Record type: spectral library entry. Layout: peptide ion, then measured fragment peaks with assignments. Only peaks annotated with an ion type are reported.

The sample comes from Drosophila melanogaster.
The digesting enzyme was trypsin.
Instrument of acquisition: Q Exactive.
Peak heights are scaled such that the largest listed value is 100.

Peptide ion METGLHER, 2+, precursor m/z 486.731
74.061=37 "immonium T"
84.045=15 "immonium E-H2O"
86.097=69 "immonium L/I"
102.055=15 "immonium E"
104.053=100 "immonium M"
110.072=39 "immonium H"
175.120=52 "y1+"
233.094=99 "a2+"
261.089=49 "b2+"
304.162=14 "y2+"
347.686=12 "y6-H2O++"
356.689=30 "y6++"
412.208=14 "y7-H2O++"
441.220=17 "y3+"
611.325=44 "y5+"
712.371=87 "y6+"
841.416=28 "y7+"
Probability: 99%

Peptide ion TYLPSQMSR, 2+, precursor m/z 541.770
84.045=2 "immonium Q-NH3"
86.097=24 "immonium L/I"
101.071=4 "immonium Q"
136.076=8 "immonium Y"
175.119=5 "y1+"
183.149=2 "internal LP-CO"
185.092=2 "internal PS"
211.145=2 "internal LP"
237.123=83 "a2+"
265.118=56 "b2+"
313.150=2 "internal PSQ"
353.171=22 "y6++"
378.202=3 "b3+"
393.192=2 "y3+"
409.713=5 "y7++"
521.251=4 "y4+"
608.282=11 "y5+"
687.323=3 "y6-H2O+"
688.313=4 "y6-NH3+"
705.334=100 "y6+"
818.420=23 "y7+"
Probability: 99%